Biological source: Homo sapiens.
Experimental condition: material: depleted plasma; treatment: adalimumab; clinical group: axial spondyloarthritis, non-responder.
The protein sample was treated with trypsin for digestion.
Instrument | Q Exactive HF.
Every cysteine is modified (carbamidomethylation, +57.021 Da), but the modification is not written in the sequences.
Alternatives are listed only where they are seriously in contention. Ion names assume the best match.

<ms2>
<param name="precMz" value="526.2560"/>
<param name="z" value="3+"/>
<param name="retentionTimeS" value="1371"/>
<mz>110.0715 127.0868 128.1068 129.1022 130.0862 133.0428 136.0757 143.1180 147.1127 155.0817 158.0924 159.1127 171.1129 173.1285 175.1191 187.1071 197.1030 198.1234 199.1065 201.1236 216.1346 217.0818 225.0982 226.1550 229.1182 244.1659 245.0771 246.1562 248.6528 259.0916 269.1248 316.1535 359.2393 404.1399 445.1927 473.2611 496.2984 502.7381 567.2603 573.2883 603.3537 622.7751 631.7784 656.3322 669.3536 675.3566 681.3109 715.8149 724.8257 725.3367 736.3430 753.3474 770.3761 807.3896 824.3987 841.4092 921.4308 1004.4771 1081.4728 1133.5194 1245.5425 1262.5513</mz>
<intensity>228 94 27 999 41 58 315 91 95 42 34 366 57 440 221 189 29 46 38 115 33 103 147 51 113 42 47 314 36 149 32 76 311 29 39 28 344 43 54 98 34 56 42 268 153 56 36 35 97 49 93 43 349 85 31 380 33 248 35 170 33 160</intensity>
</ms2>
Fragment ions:
ion	m/z
y1-H2O	129.1022
y6	656.3322
b10	1133.5194
y11	1262.5513
y13++	724.8257
y1	147.1127
y11-H2O++	622.7751
b10++	567.2603
b2-H2O	198.1234
y11++	631.7784
y1-NH3	130.0862
b2-NH3	199.1065
y12++	681.3109
b13++	715.8149
b8	921.4308
b2	216.1346
y11-NH3	1245.5425
Suggested sequence: KSVTEM(+15.99)QTN(+0.98)PPAEK 0.45
Observed mass: 1575.746 Da